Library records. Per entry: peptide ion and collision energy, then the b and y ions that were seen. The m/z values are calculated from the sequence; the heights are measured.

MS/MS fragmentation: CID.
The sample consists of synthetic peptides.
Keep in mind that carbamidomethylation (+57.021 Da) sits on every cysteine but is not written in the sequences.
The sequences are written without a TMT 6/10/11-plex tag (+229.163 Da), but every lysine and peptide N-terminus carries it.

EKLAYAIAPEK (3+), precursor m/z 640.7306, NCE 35
```
301.689; 7.0 "y3(2+)"
337.208; 2.0 "y4(2+)"
359.213; 1.0 "b1"
376.276; 8.0 "y1"
415.281; 4.0 "b3(2+)"
450.800; 13.0 "b4(2+)"
505.318; 3.0 "y2"
532.331; 24.0 "b5(2+)"
567.850; 65.0 "b6(2+)"
602.371; 58.0 "y3"
624.392; 49.0 "b7(2+)"
659.910; 100.0 "b8(2+)"
673.408; 24.0 "y4"
772.958; 2.0 "b10(2+)"
786.492; 7.0 "y5"
857.529; 4.0 "y6"
1020.593; 2.0 "y7"
1134.692; 2.0 "b6"
1247.776; 1.0 "b7"
1318.813; 2.0 "b8"
```

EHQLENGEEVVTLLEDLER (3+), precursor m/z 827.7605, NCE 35
```
304.162; 3.0 "y2"
359.213; 1.0 "b1"
369.211; 3.0 "b4(2+)"
417.246; 8.0 "y3"
433.732; 5.0 "b5(2+)"
444.245; 1.0 "y7(2+)"
490.754; 7.0 "b6(2+)"
496.272; 4.0 "b2"
519.264; 7.0 "b7(2+)"
532.273; 29.0 "y4"
544.303; 2.0 "y9(2+)"
583.786; 42.0 "b8(2+)"
593.838; 1.0 "y10(2+)"
624.330; 6.0 "b3"
648.307; 100.0 "b9(2+)"
658.359; 4.0 "y11(2+)"
661.315; 77.0 "y5"
697.841; 95.0 "b10(2+)"
737.414; 11.0 "b4"
747.375; 70.0 "b11(2+)"
774.399; 78.0 "y6"
797.899; 50.0 "b12(2+)"
808.412; 3.0 "y14(2+)"
854.441; 29.0 "b13(2+)"
866.457; 6.0 "b5"
872.934; 1.0 "y15(2+)"
887.483; 33.0 "y7"
910.983; 57.0 "b14(2+)"
929.476; 3.0 "y16(2+)"
975.505; 54.0 "b15(2+)"
980.500; 5.0 "b6"
988.531; 61.0 "y8"
993.505; 2.0 "y17(2+)"
1033.018; 24.0 "b16(2+)"
1037.521; 2.0 "b7"
1062.034; 2.0 "y18(2+)"
1087.599; 42.0 "y9"
1089.560; 36.0 "b17(2+)"
1154.081; 33.0 "b18(2+)"
1166.564; 4.0 "b8"
1186.668; 13.0 "y10"
1295.607; 2.0 "b9"
1315.710; 9.0 "y11"
1394.675; 2.0 "b10"
1444.753; 1.0 "y12"
1493.743; 1.0 "b11"
1501.774; 2.0 "y13"
```

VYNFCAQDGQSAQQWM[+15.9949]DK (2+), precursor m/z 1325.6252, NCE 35
```
376.276; 6.2 "y1"
491.303; 3.1 "y2"
492.302; 3.1 "b2"
606.345; 6.2 "b3"
753.413; 9.4 "b4"
824.417; 6.2 "y4"
913.444; 12.5 "b5"
952.476; 3.1 "y5"
984.481; 9.4 "b6"
1080.535; 3.1 "y6"
1112.540; 15.6 "b7"
1151.572; 6.2 "y7"
1227.567; 100.0 "b8"
1238.604; 9.4 "y8"
1284.588; 46.9 "b9"
1412.647; 12.5 "b10"
1423.684; 50.0 "y10"
1499.679; 3.1 "b11"
1538.711; 6.2 "y11"
1570.716; 6.2 "b12"
1666.769; 3.1 "y12"
1698.774; 6.2 "b13"
1737.806; 3.1 "y13"
1826.833; 6.2 "b14"
1897.837; 3.1 "y14"
```

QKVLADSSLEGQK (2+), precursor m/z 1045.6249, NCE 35
```
358.229; 3.0 "b1"
376.276; 28.0 "y1"
489.277; 5.0 "y7(2+)"
504.334; 5.0 "y2"
557.355; 7.0 "b6(2+)"
561.356; 33.0 "y3"
600.871; 2.0 "b7(2+)"
688.385; 3.0 "y11(2+)"
690.398; 8.0 "y4"
715.487; 16.0 "b2"
793.961; 4.0 "b11(2+)"
803.482; 12.0 "y5"
814.555; 19.0 "b3"
857.991; 31.0 "b12(2+)"
867.014; 20.0 "y12(2+)"
890.514; 14.0 "y6"
927.639; 19.0 "b4"
977.547; 92.0 "y7"
998.676; 12.0 "b5"
1092.573; 14.0 "y8"
1113.703; 100.0 "b6"
1163.611; 20.0 "y9"
1200.735; 7.0 "b7"
1276.695; 13.0 "y10"
1287.767; 5.0 "b8"
1375.763; 10.0 "y11"
1529.894; 34.0 "b10"
1586.915; 6.0 "b11"
1714.974; 22.0 "b12"
1733.021; 7.0 "y12"
```

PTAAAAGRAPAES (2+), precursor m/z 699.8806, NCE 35
```
403.182; 6.0 "y4"
428.271; 8.0 "b2"
463.274; 31.0 "b8(2+)"
474.219; 3.0 "y5"
499.308; 28.0 "b3"
547.319; 3.0 "b10(2+)"
570.345; 16.0 "b4"
582.838; 15.0 "b11(2+)"
630.321; 2.0 "y6"
641.382; 20.0 "b5"
647.359; 100.0 "b12(2+)"
687.342; 5.0 "y7"
712.419; 11.0 "b6"
758.379; 11.0 "y8"
769.441; 6.0 "b7"
829.416; 17.0 "y9"
900.453; 20.0 "y10"
925.542; 5.0 "b8"
971.490; 11.0 "y11"
996.579; 4.0 "b9"
1072.538; 6.0 "y12"
```

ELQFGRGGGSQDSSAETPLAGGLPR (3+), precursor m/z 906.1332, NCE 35
```
359.213; 4.0 "b1"
472.297; 3.0 "b2"
480.777; 4.0 "b6(2+)"
499.299; 4.0 "y5"
509.288; 2.0 "b7(2+)"
566.309; 1.0 "b9(2+)"
570.336; 4.0 "y6"
600.355; 7.0 "b3"
609.825; 2.0 "b10(2+)"
673.854; 5.0 "b11(2+)"
683.420; 7.0 "y7"
731.368; 100.0 "b12(2+)"
747.424; 4.0 "b4"
774.884; 5.0 "b13(2+)"
780.473; 21.0 "y8"
804.445; 5.0 "b5"
818.400; 7.0 "b14(2+)"
853.918; 9.0 "b15(2+)"
878.927; 2.0 "y19(2+)"
881.520; 16.0 "y9"
918.440; 11.0 "b16(2+)"
960.546; 5.0 "b6"
968.964; 19.0 "b17(2+)"
985.488; 3.0 "y21(2+)"
1010.563; 6.0 "y10"
1017.568; 1.0 "b7"
1059.022; 7.0 "y22(2+)"
1074.589; 5.0 "b8"
1081.600; 6.0 "y11"
1109.551; 6.0 "b20(2+)"
1123.051; 3.0 "y23(2+)"
1138.061; 2.0 "b21(2+)"
1166.572; 7.0 "b22(2+)"
1168.632; 5.0 "y12"
1179.594; 17.0 "y24(2+)"
1223.114; 8.0 "b23(2+)"
1255.664; 42.0 "y13"
1271.640; 4.0 "b24(2+)"
1370.691; 3.0 "y14"
1461.728; 2.0 "b12"
1756.846; 2.0 "y19"
```

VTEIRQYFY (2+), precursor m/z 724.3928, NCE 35
```
329.239; 23.0 "b1"
414.761; 18.0 "b5(2+)"
430.286; 10.0 "b2"
478.790; 10.0 "b6(2+)"
559.329; 82.0 "b3"
560.322; 47.0 "b7(2+)"
620.271; 48.0 "y4"
633.856; 72.0 "b8(2+)"
672.413; 16.0 "b4"
776.373; 6.0 "y5"
828.514; 10.0 "b5"
889.457; 100.0 "y6"
956.573; 4.0 "b6"
1018.499; 7.0 "y7"
1119.636; 54.0 "b7"
1266.704; 2.0 "b8"
```

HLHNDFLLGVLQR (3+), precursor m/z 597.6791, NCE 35
```
303.178; 3.0 "y2"
309.190; 9.0 "b3(2+)"
343.221; 2.0 "y6(2+)"
366.211; 12.0 "b4(2+)"
367.229; 10.0 "b1"
416.262; 11.0 "y3"
423.725; 83.0 "b5(2+)"
473.298; 2.0 "y8(2+)"
480.313; 13.0 "b2"
497.259; 74.0 "b6(2+)"
515.330; 10.0 "y4"
530.811; 10.0 "y9(2+)"
553.801; 100.0 "b7(2+)"
572.352; 81.0 "y5"
610.343; 22.0 "b8(2+)"
617.372; 9.0 "b3"
638.854; 26.0 "b9(2+)"
656.362; 5.0 "y11(2+)"
685.436; 64.0 "y6"
688.388; 10.0 "b10(2+)"
712.904; 1.0 "y12(2+)"
731.415; 1.0 "b4"
744.930; 5.0 "b11(2+)"
798.520; 25.0 "y7"
808.959; 2.0 "b12(2+)"
846.442; 2.0 "b5"
945.588; 13.0 "y8"
993.510; 2.0 "b6"
1060.615; 5.0 "y9"
1106.594; 1.0 "b7"
1174.658; 4.0 "y10"
```

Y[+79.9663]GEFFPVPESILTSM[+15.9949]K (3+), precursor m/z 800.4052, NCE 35
```
356.199; 1.0 "y4(2+)"
376.276; 20.0 "y1"
412.741; 3.0 "y5(2+)"
469.283; 1.0 "y6(2+)"
473.200; 3.0 "b1"
512.799; 3.0 "y7(2+)"
523.311; 22.0 "y2"
530.221; 1.0 "b2"
577.320; 1.0 "y8(2+)"
610.343; 31.0 "y3"
625.847; 50.0 "y9(2+)"
659.264; 4.0 "b3"
675.381; 4.0 "y10(2+)"
711.391; 41.0 "y4"
723.907; 15.0 "y11(2+)"
806.332; 8.0 "b4"
824.475; 28.0 "y5"
935.497; 2.0 "y14(2+)"
937.559; 4.0 "y6"
953.401; 44.0 "b5"
964.008; 1.0 "y15(2+)"
1024.591; 3.0 "y7"
1149.522; 100.0 "b7"
1250.686; 9.0 "y9"
1375.617; 3.0 "b9"
1575.733; 2.0 "b11"
1688.817; 1.0 "b12"
```

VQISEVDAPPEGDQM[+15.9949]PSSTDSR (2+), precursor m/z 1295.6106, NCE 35
```
457.297; 5.0 "b2"
570.381; 5.0 "b3"
657.413; 3.3 "b4"
749.342; 6.7 "y7"
786.456; 10.0 "b5"
885.524; 10.0 "b6"
1000.551; 100.0 "b7"
1024.436; 13.3 "y9"
1071.588; 55.0 "b8"
1168.641; 1.7 "b9"
1196.485; 8.3 "y11"
1265.694; 5.0 "b10"
1394.736; 8.3 "b11"
1422.580; 5.0 "y13"
1519.633; 30.0 "y14"
1566.785; 20.0 "b13"
1590.670; 41.7 "y15"
1694.844; 3.3 "b14"
1705.697; 3.3 "y16"
1804.765; 1.7 "y17"
1841.879; 1.7 "b15"
```

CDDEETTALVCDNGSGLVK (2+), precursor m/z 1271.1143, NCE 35
```
376.276; 16.0 "y1"
390.201; 5.0 "b1"
475.344; 13.0 "y2"
505.228; 24.0 "b2"
588.428; 5.0 "y3"
620.255; 64.0 "b3"
645.450; 13.0 "y4"
731.400; 1.0 "y12(2+)"
732.482; 7.0 "y5"
749.297; 19.0 "b4"
789.503; 17.0 "y6"
878.340; 33.0 "b5"
903.546; 100.0 "y7"
961.491; 9.0 "y16(2+)"
979.388; 19.0 "b6"
1018.573; 23.0 "y8"
1080.435; 23.0 "b7"
1151.472; 74.0 "b8"
1178.604; 83.0 "y9"
1277.672; 22.0 "y10"
1363.625; 69.0 "b10"
1390.756; 40.0 "y11"
1461.793; 25.0 "y12"
1523.656; 11.0 "b11"
1562.841; 18.0 "y13"
1638.682; 73.0 "b12"
1663.889; 22.0 "y14"
1752.725; 10.0 "b13"
1792.931; 9.0 "y15"
1809.747; 4.0 "b14"
1896.779; 4.0 "b15"
1921.974; 30.0 "y16"
1953.800; 3.0 "b16"
```